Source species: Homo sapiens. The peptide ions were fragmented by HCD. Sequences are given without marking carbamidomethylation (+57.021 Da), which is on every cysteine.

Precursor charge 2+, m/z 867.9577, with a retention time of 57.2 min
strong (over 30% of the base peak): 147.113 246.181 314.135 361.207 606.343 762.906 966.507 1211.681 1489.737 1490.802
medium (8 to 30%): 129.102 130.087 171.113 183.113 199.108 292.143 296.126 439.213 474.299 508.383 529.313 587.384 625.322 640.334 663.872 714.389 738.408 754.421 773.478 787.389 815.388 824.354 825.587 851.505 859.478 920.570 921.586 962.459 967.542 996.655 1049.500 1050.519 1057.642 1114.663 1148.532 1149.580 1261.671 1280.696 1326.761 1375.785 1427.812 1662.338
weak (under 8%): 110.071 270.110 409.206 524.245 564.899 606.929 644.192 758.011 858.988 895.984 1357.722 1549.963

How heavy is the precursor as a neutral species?
1733.901 Da, which is the difference m/z − 1.00728 multiplied by 2.

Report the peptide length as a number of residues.
Residues: 16.

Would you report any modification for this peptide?
Yes. Reportable: cyclisation to pyroglutamate on the N-terminus.

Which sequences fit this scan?
- (pyro)-QVPTDPGHFSVLLDVK, 0.99

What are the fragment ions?
110.071 Imm-H, 129.102 y1-H2O, 130.087 y1-NH3, 147.113 y1, 171.113 PT-CO internal, 183.113 a2, 199.108 PT internal, 246.181 y2, 270.110 DPG internal, 292.143 PGH internal, 296.126 PTD-H2O internal, 314.135 PTD internal, 361.207 y3, 409.206 b4, 439.213 PGHF internal, 474.299 y4, 524.245 b5, 529.313 y9 2+, 587.384 y5, 606.343 y11 2+, 714.389 y13 2+, 762.906 y14 2+, 773.478 y7, 1148.532 b11, 1211.681 y11, 1489.737 b14

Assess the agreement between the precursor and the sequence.
The expected m/z is 867.9567, making the error +1.2 ppm.

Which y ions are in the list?
y1, y2, y3, y4, y5, y7, y9, y11, y13 and y14.

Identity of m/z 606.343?
The peak at m/z 606.343 belongs to y11 2+, i.e. the last 11 residues (PGHFSVLLDVK), charge 2+.

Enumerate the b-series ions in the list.
b4, b5, b11 and b14.